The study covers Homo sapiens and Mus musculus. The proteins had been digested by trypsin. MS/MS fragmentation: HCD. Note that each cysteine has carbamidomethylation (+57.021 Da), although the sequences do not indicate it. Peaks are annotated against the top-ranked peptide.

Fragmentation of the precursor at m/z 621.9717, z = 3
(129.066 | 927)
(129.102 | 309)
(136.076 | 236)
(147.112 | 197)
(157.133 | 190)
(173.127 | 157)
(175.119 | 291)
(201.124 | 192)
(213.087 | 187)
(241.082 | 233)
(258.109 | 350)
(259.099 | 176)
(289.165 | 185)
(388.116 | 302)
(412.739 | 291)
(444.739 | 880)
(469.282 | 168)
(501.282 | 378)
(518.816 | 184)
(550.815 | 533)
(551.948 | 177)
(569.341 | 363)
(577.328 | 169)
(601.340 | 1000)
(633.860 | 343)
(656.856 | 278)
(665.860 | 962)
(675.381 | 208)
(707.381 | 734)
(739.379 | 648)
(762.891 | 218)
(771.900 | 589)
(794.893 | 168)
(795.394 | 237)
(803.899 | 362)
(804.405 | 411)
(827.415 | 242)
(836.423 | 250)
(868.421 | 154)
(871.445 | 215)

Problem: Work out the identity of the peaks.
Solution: {"b2": 129.07, "internal TV-CO": 173.13, "y1": 175.12, "internal TV": 201.12, "b3": 258.11, "y4²⁺": 289.17, "y7-CH4SO²⁺": 412.74, "y7²⁺": 444.74, "y8-CH4SO²⁺": 469.28, "y8²⁺": 501.28, "y9-CH4SO²⁺": 518.82, "y9²⁺": 550.82, "y10-CH4SO²⁺": 569.34, "y4": 577.33, "y10²⁺": 601.34, "y11-CH4SO²⁺": 633.86, "y11-H2O²⁺": 656.86, "y11²⁺": 665.86, "y12-CH4SO²⁺": 707.38, "y12²⁺": 739.38, "y13-CH4SO²⁺": 771.90, "y13-H2O²⁺": 794.89, "y13-NH3²⁺": 795.39, "y13²⁺": 803.90, "y13²⁺ iso1": 804.41, "y14-CH4SO²⁺": 836.42, "y14²⁺": 868.42, "y7-NH3": 871.45}

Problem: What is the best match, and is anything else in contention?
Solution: GAEEM[+15.9949]ETVIPVDVM[+15.9949]RR, probability 99%

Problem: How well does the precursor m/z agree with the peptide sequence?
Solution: Against the calculated m/z of 621.9695, the error is +3.6 ppm.

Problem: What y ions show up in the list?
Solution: y1, y4, y7, y8, y9, y10, y11, y12, y13 and y14.

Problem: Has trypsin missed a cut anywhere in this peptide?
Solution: Yes; the enzyme missed 1, after R15.